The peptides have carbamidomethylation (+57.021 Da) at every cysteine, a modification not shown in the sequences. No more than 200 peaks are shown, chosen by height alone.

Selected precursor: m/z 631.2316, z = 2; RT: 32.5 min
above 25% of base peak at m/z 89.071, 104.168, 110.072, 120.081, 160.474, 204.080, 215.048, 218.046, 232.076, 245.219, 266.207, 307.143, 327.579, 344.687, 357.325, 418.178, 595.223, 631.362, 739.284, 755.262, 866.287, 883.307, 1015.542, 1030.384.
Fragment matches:
m/z 232.076: b2
m/z 1030.384: y7
m/z 755.262: y5
m/z 120.081: F immonium
m/z 307.143: y2
m/z 866.287: y6-NH3
m/z 204.080: a2
m/z 595.223: y4
m/z 418.178: y3-NH3
m/z 883.307: y6
Candidate sequences:
1. ACFQCCQCK 99%
Mods: only the fixed ones
Calculated monoisotopic mass: 1260.4508 Da
Explained intensity: 50%
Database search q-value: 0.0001
Measured neutral mass: 1260.449 Da
Order not fixed by the main ion series: A1-C2, C6-Q7, C8-K9

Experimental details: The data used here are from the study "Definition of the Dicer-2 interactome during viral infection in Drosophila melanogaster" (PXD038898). Sample source (organism): Drosophila melanogaster. Sample details: material: whole adult flies; extract: anti-GFP immunoprecipitate. The proteins underwent trypsin digestion. Instrument used: Q Exactive.